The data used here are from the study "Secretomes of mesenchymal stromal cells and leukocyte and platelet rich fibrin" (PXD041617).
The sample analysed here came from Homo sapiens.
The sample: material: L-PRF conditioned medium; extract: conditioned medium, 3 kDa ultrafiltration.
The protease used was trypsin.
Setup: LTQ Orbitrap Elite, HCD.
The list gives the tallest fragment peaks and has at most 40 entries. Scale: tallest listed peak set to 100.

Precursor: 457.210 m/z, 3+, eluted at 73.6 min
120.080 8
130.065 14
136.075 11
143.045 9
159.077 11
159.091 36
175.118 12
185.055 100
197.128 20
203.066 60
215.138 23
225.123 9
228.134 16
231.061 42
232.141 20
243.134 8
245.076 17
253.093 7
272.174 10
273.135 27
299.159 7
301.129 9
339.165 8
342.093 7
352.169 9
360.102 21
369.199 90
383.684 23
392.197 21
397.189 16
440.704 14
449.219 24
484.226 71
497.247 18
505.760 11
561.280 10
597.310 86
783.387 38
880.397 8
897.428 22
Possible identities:
1) DDELNWLDHGR (99%)
Modifications: none | Formula: C58H84N18O21 | Intensity explained: 79% | Cleavages seen: 9 of 10 | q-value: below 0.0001 | Termini: one end was not made by the enzyme | Order taken from the database: none
Peak labels:
159.091	immonium W
175.118	y1
203.066	a2
215.138	internal EL-CO
225.123	internal EL-H2O
228.134	internal LN
231.061	b2
232.141	y2
243.134	internal EL
245.076	internal DE
253.093	internal DH
273.135	internal NW-CO
299.159	y5^2
301.129	internal NW
342.093	b3-H2O
352.169	y3-NH3
360.102	b3
369.199	y3
383.684	y6-NH3^2
392.197	y6^2
440.704	y7-NH3^2
449.219	y7^2
484.226	y4
497.247	y8-NH3^2
505.760	y8^2
561.280	y9-H2O^2
597.310	y5
783.387	y6
880.397	y7-NH3
897.428	y7